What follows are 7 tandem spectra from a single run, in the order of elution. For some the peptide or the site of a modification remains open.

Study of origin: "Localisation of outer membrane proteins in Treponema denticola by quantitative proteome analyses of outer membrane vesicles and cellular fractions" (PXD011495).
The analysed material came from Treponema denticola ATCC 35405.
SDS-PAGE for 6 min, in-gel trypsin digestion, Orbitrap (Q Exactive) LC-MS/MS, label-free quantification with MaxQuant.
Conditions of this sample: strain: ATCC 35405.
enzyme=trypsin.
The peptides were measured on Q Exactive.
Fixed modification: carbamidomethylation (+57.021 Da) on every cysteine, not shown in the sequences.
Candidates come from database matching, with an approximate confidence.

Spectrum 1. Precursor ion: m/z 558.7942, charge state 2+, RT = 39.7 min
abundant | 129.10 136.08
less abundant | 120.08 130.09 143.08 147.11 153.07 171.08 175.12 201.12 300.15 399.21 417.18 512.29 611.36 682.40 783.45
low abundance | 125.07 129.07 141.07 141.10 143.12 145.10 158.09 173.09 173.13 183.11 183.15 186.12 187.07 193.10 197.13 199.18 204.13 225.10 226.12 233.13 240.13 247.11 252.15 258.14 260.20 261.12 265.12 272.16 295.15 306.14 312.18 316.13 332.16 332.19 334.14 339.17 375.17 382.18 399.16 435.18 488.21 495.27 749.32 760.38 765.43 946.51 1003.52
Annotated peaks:
mz,ion
175.12,y1
312.18,y2
399.21,y3
512.29,y4
611.36,y5
682.40,y6
783.45,y7
946.51,y8
171.08,b2
334.14,b3
435.18,b4
158.09,y1-NH3
295.15,y2-NH3
382.18,y3-NH3
495.27,y4-NH3
765.43,y7-H2O
153.07,b2-H2O
316.13,b3-H2O
417.18,b4-H2O
488.21,b5-H2O
143.08,a2
306.14,a3
145.10,int TA-CO
173.09,int TA
173.13,int IS-CO
183.11,int IS-H2O
201.12,int IS
225.10,int SH
247.11,int YT-H2O
265.12,int YT
272.16,int TAV
136.08,Imm-Y
Possible peptides:
#1 (+42.01)-AGYTAVISHR | probable
Formula: C49H77N15O15; Neutral mass: 1115.574 Da

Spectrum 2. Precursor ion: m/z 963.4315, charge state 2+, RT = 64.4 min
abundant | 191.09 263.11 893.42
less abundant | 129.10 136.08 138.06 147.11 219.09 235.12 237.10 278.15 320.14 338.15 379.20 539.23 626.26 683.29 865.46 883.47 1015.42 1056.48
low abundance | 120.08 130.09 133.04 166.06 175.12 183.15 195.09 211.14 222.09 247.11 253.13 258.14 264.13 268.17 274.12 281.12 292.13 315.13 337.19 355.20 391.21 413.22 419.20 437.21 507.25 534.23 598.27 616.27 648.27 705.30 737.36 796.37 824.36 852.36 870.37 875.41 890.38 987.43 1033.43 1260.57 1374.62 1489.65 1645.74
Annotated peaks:
mz,ion
147.11,y1
278.15,y2
379.20,y3
539.23,y4
626.26,y5
683.29,y6
796.37,y7
893.42,y8
1056.48,y9
1260.57,y11
1374.62,y12
1489.65,y13
1645.74,y15
281.12,b2
338.15,b3
437.21,b4
870.37,b8
1033.43,b9
890.38,b16²⁺
129.10,y1-H2O
130.09,y1-NH3
875.41,y8-H2O
263.11,b2-H2O
320.14,b3-H2O
419.20,b4-H2O
534.23,b5-H2O
648.27,b6-H2O
705.30,b7-H2O
852.36,b8-H2O
1015.42,b9-H2O
253.13,a2
183.15,int PL-CO
195.09,int HG
211.14,int PL
258.14,int LGS
268.17,int PLG
355.20,int PLGS
616.27,int PLGSCT
120.08,Imm-F
133.04,Imm-C(cam)
136.08,Imm-Y
Possible peptides:
#1 (+42.01)-THGVDNGFYPLGSCTMK | probable
Formula: C83H124N22O27S2; Neutral mass: 1924.848 Da

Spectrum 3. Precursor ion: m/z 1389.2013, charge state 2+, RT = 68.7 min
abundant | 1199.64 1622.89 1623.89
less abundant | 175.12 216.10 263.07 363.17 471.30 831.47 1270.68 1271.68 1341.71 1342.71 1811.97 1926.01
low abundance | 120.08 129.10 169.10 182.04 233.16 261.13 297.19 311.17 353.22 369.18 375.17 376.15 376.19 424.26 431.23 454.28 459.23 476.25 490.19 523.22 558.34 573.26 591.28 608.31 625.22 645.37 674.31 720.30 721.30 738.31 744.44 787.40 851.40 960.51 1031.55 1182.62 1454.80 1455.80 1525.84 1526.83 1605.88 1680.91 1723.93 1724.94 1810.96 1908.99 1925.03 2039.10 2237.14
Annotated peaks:
mz,ion
175.12,y1
471.30,y4
558.34,y5
645.37,y6
744.44,y7
831.47,y8
960.51,y9
1031.55,y10
1199.64,y12
1270.68,y13
1341.71,y14
1454.80,y15
1525.84,y16
1622.89,y17
1723.93,y18
1810.96,y19
216.10,b2
363.17,b3
476.25,b4
591.28,b5
738.31,b6
851.40,b7
454.28,y4-NH3
1182.62,y12-NH3
2237.14,y23-CH4SO
459.23,b4-NH3
573.26,b5-H2O
674.31,b6-CH4SO
720.30,b6-H2O
787.40,b7-CH4SO
169.10,int PA
261.13,int M(+15.99)L
263.07,int DM(+15.99)
297.19,int PAK
311.17,int AAPA
353.22,int PAIA
369.18,int PAAE
376.15,int IDM(+15.99)
376.19,int FID
424.26,int PAIAA
523.22,int FIDM(+15.99)
120.08,Imm-F
1271.68,y13+i
1342.71,y14+i
1455.80,y15+i
1526.83,y16+i
1623.89,y17+i
1724.94,y18+i
1811.97,y19+i
Possible peptides:
#1 SQFIDM(+15.99)LN(+0.98)STPAIAAPAAESVSSPAKR isolated at M+1 | uncertain
#2 SQFIDM(+15.99)LNSTPAIAAPAAESVSSPAKR isolated at M+2 | outside chance
Neutral mass: 2776.388 Da (M+1 peak)

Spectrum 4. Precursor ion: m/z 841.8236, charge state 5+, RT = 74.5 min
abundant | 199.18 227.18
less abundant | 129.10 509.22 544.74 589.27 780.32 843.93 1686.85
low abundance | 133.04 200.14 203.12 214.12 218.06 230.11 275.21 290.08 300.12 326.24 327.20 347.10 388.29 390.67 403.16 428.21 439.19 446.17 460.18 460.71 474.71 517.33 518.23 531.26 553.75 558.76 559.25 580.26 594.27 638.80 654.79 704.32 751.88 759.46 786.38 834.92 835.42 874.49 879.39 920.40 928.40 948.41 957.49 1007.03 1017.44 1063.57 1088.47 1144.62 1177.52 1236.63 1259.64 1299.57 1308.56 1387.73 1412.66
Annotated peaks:
mz,ion
275.21,y2
388.29,y3
517.33,y4
759.46,y6
874.49,y7
1144.62,y10
1259.64,y11
1387.73,y12
1686.85,y15
843.93,y15²⁺
957.49,y17²⁺
1007.03,y18²⁺
1063.57,y19²⁺
1236.63,y22²⁺
227.18,b2
326.24,b3
751.88,b16²⁺
129.10,y1-H2O
834.92,y15-H2O²⁺
835.42,y15-NH3²⁺
199.18,a2
214.12,int VN
218.06,int GC
230.11,int ASA
290.08,int CE
300.12,int PDS
327.20,int IVN
347.10,int GCE
403.16,int CEI
428.21,int PSDK
446.17,int VGCE
133.04,Imm-C(cam)
Possible peptides:
#1 ILVPDSAHGTNPASAAMVGCEIVNIPSDKDGNVDIEELKK isolated at M+1 | favoured
#2 ILVPDSAHGTN(+0.98)PASAAMVGCEIVNIPSDKDGNVDIEELKK | outside chance
Neutral mass: 4204.082 Da (M+1 peak)

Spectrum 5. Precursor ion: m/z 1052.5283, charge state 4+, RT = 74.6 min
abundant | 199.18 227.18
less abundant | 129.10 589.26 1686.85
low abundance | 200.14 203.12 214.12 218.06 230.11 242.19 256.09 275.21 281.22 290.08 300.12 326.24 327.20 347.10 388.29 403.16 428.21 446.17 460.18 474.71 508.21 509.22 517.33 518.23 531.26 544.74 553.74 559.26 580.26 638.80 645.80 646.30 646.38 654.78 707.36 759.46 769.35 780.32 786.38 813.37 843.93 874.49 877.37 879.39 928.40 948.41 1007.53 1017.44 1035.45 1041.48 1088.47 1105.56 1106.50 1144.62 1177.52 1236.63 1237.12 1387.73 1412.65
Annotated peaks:
mz,ion
275.21,y2
388.29,y3
517.33,y4
646.38,y5
759.46,y6
874.49,y7
1144.62,y10
1387.73,y12
1686.85,y15
843.93,y15²⁺
1007.53,y18²⁺
1237.12,y22²⁺
227.18,b2
326.24,b3
1105.56,b11
129.10,y1-H2O
707.36,b15-H2O²⁺
199.18,a2
214.12,int NV
218.06,int GC
230.11,int ASA
242.19,int LK
290.08,int CE
300.12,int PDS
347.10,int GCE
403.16,int CEI
428.21,int PSDK
446.17,int VGCE
460.18,int GCEI
508.21,int PDSAH
509.22,int PDSAH+i
Possible peptides:
#1 ILVPDSAHGTNPASAAMVGCEIVN(+0.98)IPSDKDGNVDIEELKK isolated at M+2 | uncertain
#2 ILVPDSAHGTNPASAAMVGCEIVNIPSDKDGNVDIEELKK isolated at M+3 | uncertain
Neutral mass: 4206.084 Da (M+2 peak)

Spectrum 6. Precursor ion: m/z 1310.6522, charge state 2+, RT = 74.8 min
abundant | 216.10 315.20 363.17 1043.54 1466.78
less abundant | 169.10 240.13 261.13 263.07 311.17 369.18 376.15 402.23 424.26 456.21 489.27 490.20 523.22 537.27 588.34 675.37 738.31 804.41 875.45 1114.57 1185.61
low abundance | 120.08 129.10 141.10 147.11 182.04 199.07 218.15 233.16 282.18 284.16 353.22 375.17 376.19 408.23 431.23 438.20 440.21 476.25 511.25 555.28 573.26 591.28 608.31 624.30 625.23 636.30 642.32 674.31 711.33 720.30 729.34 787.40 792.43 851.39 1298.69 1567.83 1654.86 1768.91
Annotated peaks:
mz,ion
147.11,y1
218.15,y2
315.20,y3
402.23,y4
489.27,y5
588.34,y6
675.37,y7
804.41,y8
875.45,y9
1043.54,y11
1114.57,y12
1185.61,y13
1298.69,y14
1466.78,y16
1567.83,y17
1654.86,y18
1768.91,y19
216.10,b2
363.17,b3
476.25,b4
591.28,b5
738.31,b6
851.39,b7
129.10,y1-H2O
199.07,b2-NH3
573.26,b5-H2O
674.31,b6-CH4SO
720.30,b6-H2O
787.40,b7-CH4SO
141.10,int PA-CO
169.10,int PA
240.13,int AAP
261.13,int M(+15.99)L
263.07,int DM(+15.99)
282.18,int PAI
311.17,int AAPA
353.22,int PAIA
369.18,int PAAE
375.17,int M(+15.99)LN
376.15,int IDM(+15.99)
376.19,int FID
424.26,int PAIAA
456.21,int PAAES
490.20,int DM(+15.99)LN
523.22,int FIDM(+15.99)
555.28,int PAAESV
120.08,Imm-F
Possible peptides:
#1 SQFIDM(+15.99)LNSTPAIAAPAAESVSSPAK isolated at M+1 | secure
Formula: C113H183N29O40S; Neutral mass: 2619.290 Da (M+1 peak)

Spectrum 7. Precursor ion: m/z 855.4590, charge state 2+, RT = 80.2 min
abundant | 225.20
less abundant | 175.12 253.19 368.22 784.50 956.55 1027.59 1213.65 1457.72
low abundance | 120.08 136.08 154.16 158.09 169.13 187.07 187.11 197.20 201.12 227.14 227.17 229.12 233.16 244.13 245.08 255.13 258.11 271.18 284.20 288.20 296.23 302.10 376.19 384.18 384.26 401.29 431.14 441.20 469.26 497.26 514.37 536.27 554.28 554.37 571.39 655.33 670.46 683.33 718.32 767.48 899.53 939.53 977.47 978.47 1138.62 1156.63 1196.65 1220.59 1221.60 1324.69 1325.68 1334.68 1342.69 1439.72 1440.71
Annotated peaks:
mz,ion
175.12,y1
288.20,y2
401.29,y3
514.37,y4
571.39,y5
670.46,y6
784.50,y7
899.53,y8
956.55,y9
1027.59,y10
1156.63,y11
1213.65,y12
1342.69,y13
1457.72,y14
253.19,b2
368.22,b3
497.26,b4
554.28,b5
683.33,b6
158.09,y1-NH3
271.18,y2-NH3
384.26,y3-NH3
554.37,y5-NH3
767.48,y7-NH3
939.53,y9-NH3
1138.62,y11-H2O
1324.69,y13-H2O
1439.72,y14-H2O
536.27,b5-H2O
225.20,a2
469.26,a4
655.33,a6
187.07,int EG
201.12,int LD-CO
227.17,int LL
229.12,int LD
245.08,int DE
258.11,int GEA
284.20,int GLL
302.10,int DEG
431.14,int DEGE
1325.68,y13-H2O+i
Possible peptides:
#1 (+26.02)-LLDEGEAGDNVGLLLR | favoured
Neutral mass: 1708.903 Da